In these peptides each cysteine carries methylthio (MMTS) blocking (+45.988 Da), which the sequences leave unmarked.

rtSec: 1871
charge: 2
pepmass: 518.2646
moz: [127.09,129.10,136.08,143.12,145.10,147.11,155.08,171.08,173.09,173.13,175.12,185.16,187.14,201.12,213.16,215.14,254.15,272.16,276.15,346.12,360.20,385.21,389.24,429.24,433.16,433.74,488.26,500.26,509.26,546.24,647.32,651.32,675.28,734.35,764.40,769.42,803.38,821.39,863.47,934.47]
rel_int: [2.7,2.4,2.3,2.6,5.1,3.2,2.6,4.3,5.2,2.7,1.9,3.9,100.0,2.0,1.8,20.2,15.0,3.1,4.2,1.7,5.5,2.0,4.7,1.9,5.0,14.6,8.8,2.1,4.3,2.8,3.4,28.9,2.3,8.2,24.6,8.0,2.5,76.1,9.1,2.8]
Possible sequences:
#1 TLSSEELEK, 0.99
Error: +1.4 ppm | Explained intensity: 60% | Bond coverage: 7 of 8 | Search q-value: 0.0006 | Organism: Rattus norvegicus | Precursor neutral mass: 1034.515 Da | Order not shown by the fragments: none
What each peak is: 147.11 -> y1 | 276.15 -> y2 | 389.24 -> y3 | 647.32 -> y5 | 734.35 -> y6 | 821.39 -> y7 | 934.47 -> y8 | 215.14 -> b2 | 129.10 -> y1-H2O | 803.38 -> y7-H2O | 187.14 -> a2 | 509.26 -> precursor-H2O²⁺ | 173.13 -> LS-CO internal | 201.12 -> LS internal | 346.12 -> SEE internal | 433.16 -> SSEE internal

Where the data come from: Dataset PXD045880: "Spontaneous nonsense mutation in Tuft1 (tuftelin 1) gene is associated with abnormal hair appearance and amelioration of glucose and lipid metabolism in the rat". Taxonomy: Rattus norvegicus. Recorded for this sample: strain: BXH6 recombinant inbred; material: liver; genotype: wild type. Digestion was done with trypsin. The measurements used Orbitrap Exploris 480 as the mass spectrometer and HCD for fragmentation.